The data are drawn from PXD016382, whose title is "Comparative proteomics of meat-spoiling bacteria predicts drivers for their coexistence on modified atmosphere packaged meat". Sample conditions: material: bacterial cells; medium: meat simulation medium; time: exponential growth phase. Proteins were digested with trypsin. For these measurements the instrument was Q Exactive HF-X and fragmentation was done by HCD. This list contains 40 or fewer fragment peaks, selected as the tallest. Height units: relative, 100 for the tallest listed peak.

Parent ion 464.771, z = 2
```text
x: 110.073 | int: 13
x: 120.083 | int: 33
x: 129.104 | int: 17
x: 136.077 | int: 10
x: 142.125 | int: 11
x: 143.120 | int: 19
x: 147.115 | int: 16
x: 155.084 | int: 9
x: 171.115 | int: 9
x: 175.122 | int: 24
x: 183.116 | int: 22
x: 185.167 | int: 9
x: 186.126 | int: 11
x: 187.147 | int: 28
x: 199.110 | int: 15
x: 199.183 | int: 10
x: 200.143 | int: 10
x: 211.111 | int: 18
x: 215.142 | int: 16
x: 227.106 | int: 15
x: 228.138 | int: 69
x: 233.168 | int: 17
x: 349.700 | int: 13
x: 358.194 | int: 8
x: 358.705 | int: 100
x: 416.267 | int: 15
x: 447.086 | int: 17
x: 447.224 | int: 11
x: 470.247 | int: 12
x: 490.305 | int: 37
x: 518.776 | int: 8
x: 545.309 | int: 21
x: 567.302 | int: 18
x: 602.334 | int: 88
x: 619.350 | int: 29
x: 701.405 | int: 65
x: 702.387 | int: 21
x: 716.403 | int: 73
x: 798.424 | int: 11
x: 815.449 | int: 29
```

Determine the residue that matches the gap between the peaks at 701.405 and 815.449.
The match is asparagine (N): gap 114.044, residue mass 114.043.

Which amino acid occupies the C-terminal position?
R, arginine.

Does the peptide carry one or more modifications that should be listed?
No, there is none to report.

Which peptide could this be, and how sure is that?
LNVGEQIR - 0.99

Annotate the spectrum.
602.334 [y5], 228.138 [b2], 701.405 [y6], 815.449 [y7], 175.122 [y1], 545.309 [y4], 211.111 [b2-17], 416.267 [y3], 798.424 [y7-17], 200.143 [a2]